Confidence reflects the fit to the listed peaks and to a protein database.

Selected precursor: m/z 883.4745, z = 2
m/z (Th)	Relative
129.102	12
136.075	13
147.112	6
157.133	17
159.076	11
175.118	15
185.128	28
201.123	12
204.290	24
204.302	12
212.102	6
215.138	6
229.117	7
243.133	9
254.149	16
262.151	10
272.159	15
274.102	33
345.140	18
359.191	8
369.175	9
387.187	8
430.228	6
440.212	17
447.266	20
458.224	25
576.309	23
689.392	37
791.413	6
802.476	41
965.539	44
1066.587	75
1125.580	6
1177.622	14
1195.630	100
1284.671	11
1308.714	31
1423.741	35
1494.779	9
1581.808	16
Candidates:
  LASADIETYLLEK[Carbamidomethyl]SR: fairly high
Calculated monoisotopic mass: 1764.9258 Da; Precursor error: +4.9 ppm; Intensity explained: 88%; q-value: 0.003; Observed mass: 1764.934 Da; Residues whose order the peaks leave open: L1-A2
Peaks accounted for:
175.118,y(1)
262.151,y(2)
447.266,y(3)
576.309,y(4)
689.392,y(5)
802.476,y(6)
965.539,y(7)
1066.587,y(8)
1195.630,y(9)
1308.714,y(10)
1423.741,y(11)
1494.779,y(12)
1581.808,y(13)
791.413,y(13)^2+
185.128,b(2)
272.159,b(3)
458.224,b(5)
1177.622,y(9)-H2O
254.149,b(3)-H2O
440.212,b(5)-H2O
157.133,a(2)
430.228,a(5)
159.076,internal AS
201.123,internal DI-CO
215.138,internal IE-CO
229.117,internal DI
243.133,internal IE
274.102,internal SAD
345.140,internal ASAD
387.187,internal SADI
136.075,imm Y

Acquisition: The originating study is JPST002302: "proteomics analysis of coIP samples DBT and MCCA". Species sampled: Mus musculus. Proteins were cut into peptides with trypsin. The instrument was Q Exactive, and the fragmentation method was HCD.